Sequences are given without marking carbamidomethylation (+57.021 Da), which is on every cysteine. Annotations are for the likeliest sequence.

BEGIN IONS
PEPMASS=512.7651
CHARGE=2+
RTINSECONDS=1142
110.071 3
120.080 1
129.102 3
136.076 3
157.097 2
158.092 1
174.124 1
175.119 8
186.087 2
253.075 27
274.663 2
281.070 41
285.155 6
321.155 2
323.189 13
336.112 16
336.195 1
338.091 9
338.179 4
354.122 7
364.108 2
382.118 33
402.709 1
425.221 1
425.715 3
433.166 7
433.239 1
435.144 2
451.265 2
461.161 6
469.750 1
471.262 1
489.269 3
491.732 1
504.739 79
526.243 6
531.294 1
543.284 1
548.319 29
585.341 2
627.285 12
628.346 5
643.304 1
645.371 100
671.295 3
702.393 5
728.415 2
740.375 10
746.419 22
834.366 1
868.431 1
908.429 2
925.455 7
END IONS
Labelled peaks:
* 175.12 = y1
* 338.18 = y2
* 526.24 = y4
* 627.29 = y5
* 740.38 = y6
* 868.43 = y7
* 925.46 = y8
* 157.10 = b2
* 285.16 = b3
* 158.09 = y1-17
* 321.16 = y2-17
* 425.72 = y7-18^2
* 908.43 = y8-17
* 129.10 = a2
* 136.08 = imm(Y)
Putative IDs:
#1 VGQLTGMYR, probability 90%
Modifications: none
Chemical formula: C44H73N13O13S
Intensity explained: 14%
Backbone bonds with an ion: 7 of 8
Organism: Homo sapiens
Measured neutral mass: 1023.516 Da

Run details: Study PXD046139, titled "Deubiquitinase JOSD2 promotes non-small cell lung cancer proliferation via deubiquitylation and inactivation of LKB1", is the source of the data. The sample was taken from Homo sapiens. Sample details: material: cell lysate affinity pull-down. enzyme=trypsin. The peptide ions were fragmented by HCD; the mass spectrometer was Q Exactive Plus.